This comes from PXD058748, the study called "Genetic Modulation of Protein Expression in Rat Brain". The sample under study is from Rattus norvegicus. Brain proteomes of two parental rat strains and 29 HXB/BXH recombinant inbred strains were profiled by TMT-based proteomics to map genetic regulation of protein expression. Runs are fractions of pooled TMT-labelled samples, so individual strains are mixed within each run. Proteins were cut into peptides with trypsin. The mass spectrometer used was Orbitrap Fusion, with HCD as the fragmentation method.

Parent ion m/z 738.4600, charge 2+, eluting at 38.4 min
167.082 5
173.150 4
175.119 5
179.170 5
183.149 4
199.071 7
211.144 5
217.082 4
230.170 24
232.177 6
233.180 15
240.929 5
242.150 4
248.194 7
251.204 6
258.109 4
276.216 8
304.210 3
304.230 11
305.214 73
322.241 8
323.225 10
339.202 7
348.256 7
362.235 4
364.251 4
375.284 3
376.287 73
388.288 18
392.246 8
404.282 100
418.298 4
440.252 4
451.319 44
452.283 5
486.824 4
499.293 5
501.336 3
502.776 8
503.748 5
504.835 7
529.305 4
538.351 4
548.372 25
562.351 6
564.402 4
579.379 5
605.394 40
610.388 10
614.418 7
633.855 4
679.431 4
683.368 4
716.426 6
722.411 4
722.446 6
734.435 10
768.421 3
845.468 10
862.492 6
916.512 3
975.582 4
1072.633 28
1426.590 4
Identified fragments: y1 (451.319), y2 (548.372), y3 (605.394), y4 (734.435), y5 (862.492), y6 (975.582), y7 (1072.633), b1 (404.282), b2 (501.336), b3 (614.418), y4-H2O (716.426), y5-NH3 (845.468), a1 (376.287), internal PL-CO (183.149), internal PL (211.144), internal LQ (242.150), internal QE (258.109), internal PLQ (339.202), cleaved tag (305.214)
Plausible peptides:
  (+304.21)-VPLQEGPK(+304.21) | very high, 99%
Modifications: a TMTpro tag on the N-terminus and a TMTpro tag on K8
Theoretical neutral mass: 1474.9005 Da
Backbone bonds with an ion: 7 of 7
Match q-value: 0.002
Precursor neutral mass: 1474.905 Da
Stretches of unproven order: none